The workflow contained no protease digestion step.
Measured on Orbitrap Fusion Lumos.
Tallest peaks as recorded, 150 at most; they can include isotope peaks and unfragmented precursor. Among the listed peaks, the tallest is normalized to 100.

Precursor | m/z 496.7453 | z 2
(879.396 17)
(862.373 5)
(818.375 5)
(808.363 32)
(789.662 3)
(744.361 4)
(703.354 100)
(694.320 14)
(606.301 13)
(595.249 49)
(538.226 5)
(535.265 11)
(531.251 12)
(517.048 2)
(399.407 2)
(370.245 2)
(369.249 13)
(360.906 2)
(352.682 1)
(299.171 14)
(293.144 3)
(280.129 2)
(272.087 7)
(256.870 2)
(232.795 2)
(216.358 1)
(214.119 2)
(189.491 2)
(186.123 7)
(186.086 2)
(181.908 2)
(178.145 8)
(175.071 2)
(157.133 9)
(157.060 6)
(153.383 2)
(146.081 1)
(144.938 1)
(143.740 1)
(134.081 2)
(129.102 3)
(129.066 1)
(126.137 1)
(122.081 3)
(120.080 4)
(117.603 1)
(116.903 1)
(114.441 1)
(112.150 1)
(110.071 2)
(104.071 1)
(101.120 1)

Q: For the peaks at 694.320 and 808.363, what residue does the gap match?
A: The interval measures 114.043 and matches asparagine (N), residue mass 114.043.

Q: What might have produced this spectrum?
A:
1. IANVGSREM[+15.9949] [firm]

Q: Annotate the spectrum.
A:
595.249	y5+
808.363	y7+
879.396	y8+
694.320	y6+
299.171	b3+
531.251	y5-CH4SO+
157.133	a2+
538.226	y4+
862.373	y8-NH3+
744.361	y7-CH4SO+

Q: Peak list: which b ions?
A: b3.

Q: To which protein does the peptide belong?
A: AP-2 complex subunit alpha-1 (AP2A1, O95782), residues 135 to 143.

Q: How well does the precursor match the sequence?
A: A theoretical m/z of 496.7451 puts the error at +0.4 ppm.